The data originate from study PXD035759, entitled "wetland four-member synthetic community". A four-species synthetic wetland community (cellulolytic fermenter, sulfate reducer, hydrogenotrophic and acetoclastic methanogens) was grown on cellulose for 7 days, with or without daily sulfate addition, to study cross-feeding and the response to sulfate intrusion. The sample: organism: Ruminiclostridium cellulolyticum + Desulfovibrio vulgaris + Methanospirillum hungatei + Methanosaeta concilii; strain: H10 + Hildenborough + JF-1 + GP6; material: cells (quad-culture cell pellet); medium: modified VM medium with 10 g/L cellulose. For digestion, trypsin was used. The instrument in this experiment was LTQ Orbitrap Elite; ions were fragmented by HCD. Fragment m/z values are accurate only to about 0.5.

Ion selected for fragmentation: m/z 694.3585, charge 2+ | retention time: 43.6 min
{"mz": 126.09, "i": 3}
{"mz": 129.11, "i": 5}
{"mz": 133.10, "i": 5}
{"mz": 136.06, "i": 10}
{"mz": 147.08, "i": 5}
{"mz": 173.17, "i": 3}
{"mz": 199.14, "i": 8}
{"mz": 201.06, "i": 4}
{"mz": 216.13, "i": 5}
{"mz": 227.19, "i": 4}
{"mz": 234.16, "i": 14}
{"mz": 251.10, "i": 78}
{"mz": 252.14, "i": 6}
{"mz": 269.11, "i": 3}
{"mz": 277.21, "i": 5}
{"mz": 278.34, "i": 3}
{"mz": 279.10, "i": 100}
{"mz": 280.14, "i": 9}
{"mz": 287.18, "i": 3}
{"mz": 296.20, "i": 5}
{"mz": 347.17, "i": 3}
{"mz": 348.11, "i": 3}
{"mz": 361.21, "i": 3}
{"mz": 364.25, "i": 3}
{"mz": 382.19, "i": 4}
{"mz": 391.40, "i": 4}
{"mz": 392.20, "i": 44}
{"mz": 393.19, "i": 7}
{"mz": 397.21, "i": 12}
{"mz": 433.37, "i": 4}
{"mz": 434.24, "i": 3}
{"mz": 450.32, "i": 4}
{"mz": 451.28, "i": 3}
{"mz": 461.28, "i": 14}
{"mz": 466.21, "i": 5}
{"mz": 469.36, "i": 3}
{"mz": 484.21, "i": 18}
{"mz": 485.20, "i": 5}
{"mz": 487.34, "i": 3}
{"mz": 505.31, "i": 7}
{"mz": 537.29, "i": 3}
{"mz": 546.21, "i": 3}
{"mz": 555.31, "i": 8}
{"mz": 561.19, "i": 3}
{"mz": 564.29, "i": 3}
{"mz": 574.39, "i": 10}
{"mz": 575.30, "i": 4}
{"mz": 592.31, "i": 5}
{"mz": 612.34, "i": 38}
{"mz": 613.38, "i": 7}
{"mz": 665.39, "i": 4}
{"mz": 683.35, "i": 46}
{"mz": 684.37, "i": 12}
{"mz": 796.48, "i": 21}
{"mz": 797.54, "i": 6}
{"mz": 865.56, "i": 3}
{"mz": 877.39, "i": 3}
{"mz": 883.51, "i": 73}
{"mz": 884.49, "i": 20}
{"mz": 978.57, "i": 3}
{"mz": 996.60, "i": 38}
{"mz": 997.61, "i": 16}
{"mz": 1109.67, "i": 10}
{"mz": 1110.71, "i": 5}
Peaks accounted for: 147.08 [y1], 234.16 [y2], 397.21 [y3], 484.21 [y4], 555.31 [y5], 612.34 [y6], 683.35 [y7], 796.48 [y8], 883.51 [y9], 996.60 [y10], 1109.67 [y11], 279.10 [b2], 392.20 [b3], 505.31 [b4], 592.31 [b5], 129.11 [y1-H2O], 216.13 [y2-H2O], 466.21 [y4-H2O], 537.29 [y5-H2O], 665.39 [y7-H2O], 865.56 [y9-H2O], 978.57 [y10-H2O], 487.34 [b4-H2O], 574.39 [b5-H2O], 251.10 [a2], 364.25 [a3], 564.29 [a5], 136.06 [imm Y], 393.19 [b3 iso1], 485.20 [y4 iso1], 613.38 [y6 iso1], 684.37 [y7 iso1], 797.54 [y8 iso1], 884.49 [y9 iso1], 997.61 [y10 iso1], 1110.71 [y11 iso1]
Possible peptides:
1. DYLLSIAGASYSK | very high
Molecular formula: C63H98N14O21 | Calculated mass: 1386.7031 Da | Precursor error: -0.5 ppm | Bonds covered: 11 of 12 | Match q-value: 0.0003 | Source protein: Glycoside hydrolase family 18 (Ccel_1550, B8I276) | Location: 206-218 | Organism: Ruminiclostridium cellulolyticum | Observed mass: 1386.702 Da | Residues whose order the peaks leave open: D1-Y2